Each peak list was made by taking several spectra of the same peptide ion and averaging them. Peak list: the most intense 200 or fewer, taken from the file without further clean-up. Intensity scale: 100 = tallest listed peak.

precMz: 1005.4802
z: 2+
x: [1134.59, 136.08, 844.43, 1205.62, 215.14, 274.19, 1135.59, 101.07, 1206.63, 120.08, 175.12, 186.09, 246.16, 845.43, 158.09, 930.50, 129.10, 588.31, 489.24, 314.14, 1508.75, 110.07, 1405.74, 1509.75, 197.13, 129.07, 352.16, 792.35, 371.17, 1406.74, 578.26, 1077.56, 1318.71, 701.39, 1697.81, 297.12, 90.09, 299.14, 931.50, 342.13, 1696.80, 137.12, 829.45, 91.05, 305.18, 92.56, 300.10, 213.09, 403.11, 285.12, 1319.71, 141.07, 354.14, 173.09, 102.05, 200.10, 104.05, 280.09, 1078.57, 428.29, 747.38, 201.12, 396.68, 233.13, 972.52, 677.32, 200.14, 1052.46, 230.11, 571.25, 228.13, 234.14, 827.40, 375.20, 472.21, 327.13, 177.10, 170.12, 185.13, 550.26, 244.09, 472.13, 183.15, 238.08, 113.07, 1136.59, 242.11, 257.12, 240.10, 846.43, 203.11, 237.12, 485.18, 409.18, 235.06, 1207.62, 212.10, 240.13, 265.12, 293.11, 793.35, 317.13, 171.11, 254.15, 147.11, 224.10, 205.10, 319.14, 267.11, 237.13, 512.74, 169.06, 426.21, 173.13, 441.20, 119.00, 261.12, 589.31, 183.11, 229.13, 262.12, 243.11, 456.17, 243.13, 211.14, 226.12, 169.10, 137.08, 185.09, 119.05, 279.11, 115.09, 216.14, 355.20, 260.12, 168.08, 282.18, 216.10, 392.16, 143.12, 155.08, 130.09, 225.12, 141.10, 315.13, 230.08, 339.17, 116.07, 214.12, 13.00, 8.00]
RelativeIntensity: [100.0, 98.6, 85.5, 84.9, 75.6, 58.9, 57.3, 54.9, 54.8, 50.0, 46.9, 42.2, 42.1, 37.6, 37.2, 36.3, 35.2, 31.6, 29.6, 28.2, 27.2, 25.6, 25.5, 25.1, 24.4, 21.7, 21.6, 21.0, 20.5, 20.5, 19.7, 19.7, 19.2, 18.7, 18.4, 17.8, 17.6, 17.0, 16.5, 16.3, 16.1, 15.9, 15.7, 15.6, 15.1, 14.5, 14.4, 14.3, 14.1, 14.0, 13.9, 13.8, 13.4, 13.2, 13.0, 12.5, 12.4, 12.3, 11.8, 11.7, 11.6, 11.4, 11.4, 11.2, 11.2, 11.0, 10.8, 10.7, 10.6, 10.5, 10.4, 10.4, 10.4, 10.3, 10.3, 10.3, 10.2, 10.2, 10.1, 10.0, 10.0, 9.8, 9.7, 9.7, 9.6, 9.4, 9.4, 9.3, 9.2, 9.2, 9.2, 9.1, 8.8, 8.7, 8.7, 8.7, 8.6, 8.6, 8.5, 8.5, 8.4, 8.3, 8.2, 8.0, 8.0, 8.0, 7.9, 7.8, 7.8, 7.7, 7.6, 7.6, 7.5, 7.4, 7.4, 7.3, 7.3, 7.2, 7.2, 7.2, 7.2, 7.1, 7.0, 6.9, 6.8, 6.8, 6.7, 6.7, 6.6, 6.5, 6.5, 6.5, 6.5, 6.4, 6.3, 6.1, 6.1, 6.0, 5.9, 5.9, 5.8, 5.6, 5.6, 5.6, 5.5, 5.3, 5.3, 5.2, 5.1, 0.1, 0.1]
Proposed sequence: NAQGMCSLAGFTQIVNEAR 99%
Chemical formula: C83H136N26O28S2
Monoisotopic mass: 2008.9459 Da
From protein: Phytase AppA (appA, P07102)
Residues: 408-426
Protein's organism: Escherichia coli
Interpreted peaks:
ion	m/z
y1	175.12
y2	246.16
y3	375.20
y4	489.24
y5	588.31
y6	701.39
y7	829.45
y8	930.50
y9	1077.56
y10	1134.59
y11	1205.62
y12	1318.71
y13	1405.74
y14	1508.75
y16	1696.80
b2	186.09
b3	314.14
b4	371.17
y2-NH3	229.13
y4-NH3	472.21
b2-H2O	168.08
b2-NH3	169.06
b3-NH3	297.12
b4-NH3	354.14
b5-NH3	485.18
a2	158.09
AQG internal	257.12
NEA internal	315.13
QGM internal	317.13
Imm-Q	101.07
Imm-E	102.05
Imm-M	104.05
Imm-F	120.08
y5 13C	589.31
y8 13C	931.50
y9 13C	1078.57
y10 13C	1135.59
y10 13C2	1136.59
y11 13C	1206.63
y11 13C2	1207.62
y12 13C	1319.71
y13 13C	1406.74
y14 13C	1509.75
y16 13C	1697.81

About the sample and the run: The sample analysed here came from Escherichia coli. How were the ions fragmented? By HCD.